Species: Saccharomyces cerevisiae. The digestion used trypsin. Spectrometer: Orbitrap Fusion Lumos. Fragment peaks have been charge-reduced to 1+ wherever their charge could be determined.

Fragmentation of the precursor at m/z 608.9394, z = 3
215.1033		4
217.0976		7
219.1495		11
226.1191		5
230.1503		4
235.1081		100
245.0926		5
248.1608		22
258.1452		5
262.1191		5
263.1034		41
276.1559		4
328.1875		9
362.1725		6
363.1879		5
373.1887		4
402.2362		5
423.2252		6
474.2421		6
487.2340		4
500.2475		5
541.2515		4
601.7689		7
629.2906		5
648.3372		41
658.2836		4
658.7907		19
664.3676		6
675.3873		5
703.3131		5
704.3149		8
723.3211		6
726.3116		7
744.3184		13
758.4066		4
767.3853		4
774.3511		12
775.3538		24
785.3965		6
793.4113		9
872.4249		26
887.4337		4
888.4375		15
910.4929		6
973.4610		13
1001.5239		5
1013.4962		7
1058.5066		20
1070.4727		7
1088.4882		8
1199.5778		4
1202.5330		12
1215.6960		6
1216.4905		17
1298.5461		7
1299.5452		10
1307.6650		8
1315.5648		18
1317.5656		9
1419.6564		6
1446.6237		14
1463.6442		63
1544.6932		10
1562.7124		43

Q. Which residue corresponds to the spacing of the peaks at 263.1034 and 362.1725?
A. With a residue mass of 99.0684, valine (V) matches the gap of 99.0691.

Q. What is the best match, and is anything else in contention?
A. {"DFVFNNDTKDEHDTK": "confident"}

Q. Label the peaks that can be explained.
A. [(248.1608, "y2"), (363.1879, "y3"), (500.2475, "y4"), (629.2906, "y5"), (744.3184, "y6"), (973.4610, "y8"), (487.2340, "y8^2"), (1088.4882, "y9"), (1202.5330, "y10"), (601.7689, "y10^2"), (658.7907, "y11^2"), (1463.6442, "y12"), (1562.7124, "y13"), (263.1034, "b2"), (362.1725, "b3"), (541.2515, "b9^2"), (230.1503, "y2-18"), (726.3116, "y6-18"), (1070.4727, "y9-18"), (1299.5452, "y11-17"), (1446.6237, "y12-17"), (723.3211, "y12-18^2"), (1544.6932, "y13-18"), (245.0926, "b2-18"), (235.1081, "a2"), (262.1191, "int FN")]